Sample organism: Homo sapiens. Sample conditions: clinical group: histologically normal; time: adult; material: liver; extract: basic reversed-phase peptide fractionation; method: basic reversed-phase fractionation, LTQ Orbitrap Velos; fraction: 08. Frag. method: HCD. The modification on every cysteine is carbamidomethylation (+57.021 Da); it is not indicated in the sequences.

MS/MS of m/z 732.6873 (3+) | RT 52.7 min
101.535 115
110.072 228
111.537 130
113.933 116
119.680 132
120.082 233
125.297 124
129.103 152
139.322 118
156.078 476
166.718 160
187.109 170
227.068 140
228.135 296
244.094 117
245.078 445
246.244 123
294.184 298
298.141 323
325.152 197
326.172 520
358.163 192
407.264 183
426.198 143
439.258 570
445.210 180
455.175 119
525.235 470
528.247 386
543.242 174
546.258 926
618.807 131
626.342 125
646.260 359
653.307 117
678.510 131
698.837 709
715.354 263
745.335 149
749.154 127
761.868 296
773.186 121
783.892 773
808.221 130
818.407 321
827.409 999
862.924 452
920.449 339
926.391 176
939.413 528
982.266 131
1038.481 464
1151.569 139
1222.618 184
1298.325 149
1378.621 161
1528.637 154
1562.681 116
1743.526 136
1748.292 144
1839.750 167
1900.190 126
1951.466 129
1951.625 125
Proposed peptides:
  EDLNASGLTGSIVGHVGDGNFH: 99%
Mods: none
Intensity explained: 46%
Cleavages seen: 12 of 21
Source protein: Probable D-lactate dehydrogenase, mitochondrial (LDHD, Q86WU2)
Precursor neutral mass: 2195.040 Da
Order not shown by the fragments: E1-D2, G7-L8, T9-S11, G14-H15, G17-F21
Fragment matches: 827.409 y17 2+ | 783.892 y16 2+ | 698.837 y14 2+ | 939.413 y9 | 156.078 y1 | 525.235 b5-H2O | 1038.481 y10 | 862.924 y18 2+ | 245.078 b2 | 646.260 y6 | 818.407 y17-H2O 2+ | 228.135 internal LN | 120.082 imm F | 110.072 imm H | 358.163 b3 | 543.242 b5 | 745.335 y7 | 227.068 b2-H2O | 1151.569 y11 | 455.175 b4-NH3